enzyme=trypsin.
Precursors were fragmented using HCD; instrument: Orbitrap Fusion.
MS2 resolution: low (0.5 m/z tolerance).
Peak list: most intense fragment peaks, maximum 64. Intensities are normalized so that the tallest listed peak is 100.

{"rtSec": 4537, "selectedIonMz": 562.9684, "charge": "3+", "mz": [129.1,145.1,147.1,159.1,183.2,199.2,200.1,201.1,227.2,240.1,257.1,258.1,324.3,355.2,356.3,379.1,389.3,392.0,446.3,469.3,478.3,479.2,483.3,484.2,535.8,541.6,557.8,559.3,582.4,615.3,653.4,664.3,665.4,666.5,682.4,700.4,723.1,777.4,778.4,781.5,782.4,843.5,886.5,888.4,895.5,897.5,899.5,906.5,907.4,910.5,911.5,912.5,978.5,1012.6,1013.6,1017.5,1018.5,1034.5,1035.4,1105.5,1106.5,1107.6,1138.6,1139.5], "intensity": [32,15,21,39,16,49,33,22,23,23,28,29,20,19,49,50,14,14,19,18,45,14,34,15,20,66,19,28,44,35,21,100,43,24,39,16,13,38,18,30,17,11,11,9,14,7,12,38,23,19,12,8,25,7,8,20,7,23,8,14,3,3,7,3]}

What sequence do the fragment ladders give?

From precursor m/z 562.9684 and charge 3+, the neutral mass comes to 1685.883 Da.

y-ion series, C-terminus onward, starting at 19.018 (water plus a proton):
y1 147.1: +128.1 = K/Q
y3 379.1: +232.0 = a gap, perhaps C + E, or M + T
y4 478.3: +99.2 = V
y5 664.3: +186.0 = W
y6 777.4: +113.1 = L/I
y7 906.5: +129.1 = E
y8 1034.5: +128.0 = K/Q
y9 1105.5: +71.0 = A
Last y ion to MH+: 581.4 = a stretch that the mass alone does not identify

The b-ion series, read from the N-terminus, with a start of 1.007 (one proton):
b2 227.2: +226.2 = a gap, perhaps E + P, or L/I + L/I
b3 355.2: +128.0 = K/Q
b4 483.3: +128.1 = K/Q
b5 582.4: +99.1 = V
b6 653.4: +71.0 = A
b7 781.5: +128.1 = K/Q
b8 910.5: +129.0 = E

Putting the steps together: [226.2 Da](K/Q)(K/Q)VA(K/Q)ELWV[232.0 Da](K/Q). This is not a full sequence. Leu and Ile weigh the same, so both are written L.

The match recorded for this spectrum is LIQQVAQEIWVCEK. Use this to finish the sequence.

The gap of 226.2 is LI, calculated 226.168.
The gap of 232.0 is CE, calculated 232.052.
The peptide's calculated mass is 1685.881 Da.

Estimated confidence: firm
Ion assignments: 664.3 y5+, 379.1 y3+, 199.2 a2+, 478.3 y4+, 582.4 b5+, 665.4 y5+ isotope, 159.1 imm(W), 906.5 y7+, 777.4 y6+, 483.3 b4+, 129.1 y1-H2O+, 781.5 b7+, 258.1 y2-H2O+, 227.2 b2+, 1034.5 y8+, 907.4 y7+ isotope, 653.4 b6+, 147.1 y1+, 1017.5 y8-NH3+, 355.2 b3+, 910.5 b8+, 778.4 y6+ isotope, 782.4 b7+ isotope, 484.2 b4+ isotope, 479.2 y4+ isotope, 389.3 y6++, 1105.5 y9+, 911.5 b8+ isotope, 888.4 y7-H2O+, 1035.4 y8+ isotope, 1018.5 y8-NH3+ isotope, 1106.5 y9+ isotope